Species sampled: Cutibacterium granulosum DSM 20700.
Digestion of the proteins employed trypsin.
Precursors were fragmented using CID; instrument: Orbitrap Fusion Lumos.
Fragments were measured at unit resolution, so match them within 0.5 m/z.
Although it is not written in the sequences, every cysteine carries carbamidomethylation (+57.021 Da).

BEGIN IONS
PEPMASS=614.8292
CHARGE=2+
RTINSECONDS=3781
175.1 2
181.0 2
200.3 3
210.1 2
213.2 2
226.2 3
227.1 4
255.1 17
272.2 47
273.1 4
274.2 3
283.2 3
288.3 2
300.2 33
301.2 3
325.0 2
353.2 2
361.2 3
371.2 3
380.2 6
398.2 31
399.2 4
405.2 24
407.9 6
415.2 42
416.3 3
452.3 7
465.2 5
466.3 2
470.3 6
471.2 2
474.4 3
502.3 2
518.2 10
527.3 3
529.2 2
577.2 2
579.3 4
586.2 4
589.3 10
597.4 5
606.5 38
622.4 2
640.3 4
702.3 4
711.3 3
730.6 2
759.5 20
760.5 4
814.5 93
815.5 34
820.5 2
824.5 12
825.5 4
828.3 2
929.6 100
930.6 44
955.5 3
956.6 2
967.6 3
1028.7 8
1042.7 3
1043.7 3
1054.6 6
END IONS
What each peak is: 175.1: y1 +R, 405.2: y3 +MV, 518.2: y4 +L, 589.3: y5 +A, 814.5: y7 +PQ, 929.6: y8 +D, 1042.7: y9 +L, 300.2: b2 +WL, 415.2: b3 +D, 640.3: b5 +PQ, 711.3: b6 +A, 824.5: b7 +L, 955.5: b8 +M, 1054.6: b9 +V, 622.4: b5-18, 272.2: a2, 416.3: b3 13C, 815.5: y7 13C, 825.5: b7 13C, 930.6: y8 13C, 956.6: b8 13C
Shortlist: {"WLDPQALMVR": "99%"}
PTMs: none | Calculated mass: 1227.6434 Da | Share of listed intensity explained: 67% | Bonds covered: 8 of 9 | Protein match: Argininosuccinate synthase (argG, U1GJC9) | Taxon: Cutibacterium granulosum | Measured neutral mass: 1227.644 Da